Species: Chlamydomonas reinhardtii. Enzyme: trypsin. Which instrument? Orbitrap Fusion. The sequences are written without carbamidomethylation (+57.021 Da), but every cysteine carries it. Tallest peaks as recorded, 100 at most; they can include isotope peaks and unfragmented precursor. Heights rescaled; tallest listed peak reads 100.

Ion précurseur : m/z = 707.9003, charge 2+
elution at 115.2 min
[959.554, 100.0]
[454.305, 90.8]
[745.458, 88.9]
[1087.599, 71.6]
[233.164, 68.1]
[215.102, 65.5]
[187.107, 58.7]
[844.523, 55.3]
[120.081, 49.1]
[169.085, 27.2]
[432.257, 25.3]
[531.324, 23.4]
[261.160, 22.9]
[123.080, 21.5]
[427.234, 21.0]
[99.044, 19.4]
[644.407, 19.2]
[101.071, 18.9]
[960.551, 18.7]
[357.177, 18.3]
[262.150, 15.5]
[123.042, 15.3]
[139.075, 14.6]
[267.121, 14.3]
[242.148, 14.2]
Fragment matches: y9+ 959.554, y7+ 745.458, y10+ 1087.599, b2+ 215.102, a2+ 187.107, y8+ 844.523, y4+ 432.257, y5+ 531.324, y6+ 644.407, Q immonium 101.071, y9+ isotope 960.551, LQD internal 357.177, y2+ 262.150, LQ internal 242.148
First choice: DVLQDVTLVAVSR
Confidence: near certain, 99%
Lower-ranked matches: none in contention
PTMs: none | Chemical formula: C61H107N17O21 | Calculated mass: 1413.7827 Da | Precursor mass error: +2.3 ppm | Share of listed intensity explained: 62% | Bond coverage: 9 of 12 | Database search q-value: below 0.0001 | Protein match: DOMON domain-containing protein (CHLRE_03g201300v5, A0A2K3DZF2) | Taxon: Chlamydomonas reinhardtii | Measured neutral mass: 1413.786 Da | Residues whose order the peaks leave open: D1-V2, A10-V11, S12-R13